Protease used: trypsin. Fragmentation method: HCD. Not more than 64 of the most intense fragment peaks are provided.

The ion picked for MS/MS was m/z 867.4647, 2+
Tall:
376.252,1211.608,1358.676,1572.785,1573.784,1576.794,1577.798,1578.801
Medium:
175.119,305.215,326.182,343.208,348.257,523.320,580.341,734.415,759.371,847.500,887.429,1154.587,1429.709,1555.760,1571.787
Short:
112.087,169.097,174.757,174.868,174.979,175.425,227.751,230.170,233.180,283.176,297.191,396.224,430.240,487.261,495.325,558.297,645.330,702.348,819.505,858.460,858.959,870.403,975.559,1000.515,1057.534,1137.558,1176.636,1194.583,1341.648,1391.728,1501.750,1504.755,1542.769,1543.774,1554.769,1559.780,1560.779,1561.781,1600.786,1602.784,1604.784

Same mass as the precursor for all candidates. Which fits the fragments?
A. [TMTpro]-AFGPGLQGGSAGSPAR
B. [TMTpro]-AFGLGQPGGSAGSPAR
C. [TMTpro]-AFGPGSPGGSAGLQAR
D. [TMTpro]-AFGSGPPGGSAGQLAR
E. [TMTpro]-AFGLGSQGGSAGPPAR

Candidate A, [TMTpro]-AFGPGLQGGSAGSPAR.

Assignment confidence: 0.99
Fragment ions:
imm(R-17): 112.087
int. PA: 169.097
y1: 175.119
intact tag: 305.215
y3-17: 326.182
y3: 343.208
a1: 348.257
b1: 376.252
int. PGLQ: 396.224
y4: 430.240
y5: 487.261
a2: 495.325
b2: 523.320
y6: 558.297
b3: 580.341
y7: 645.330
y8: 702.348
b5: 734.415
y9: 759.371
a6: 819.505
b6: 847.500
parent-18^2: 858.460
parent-17^2: 858.959
y10-17: 870.403
y10: 887.429
b7: 975.559
y11: 1000.515
y12: 1057.534
y13-17: 1137.558
y13: 1154.587
b10: 1176.636
y14-17: 1194.583
y14: 1211.608
y15-17: 1341.648
y15: 1358.676
b13: 1391.728
b15-17: 1542.769
b15-17 13C: 1543.774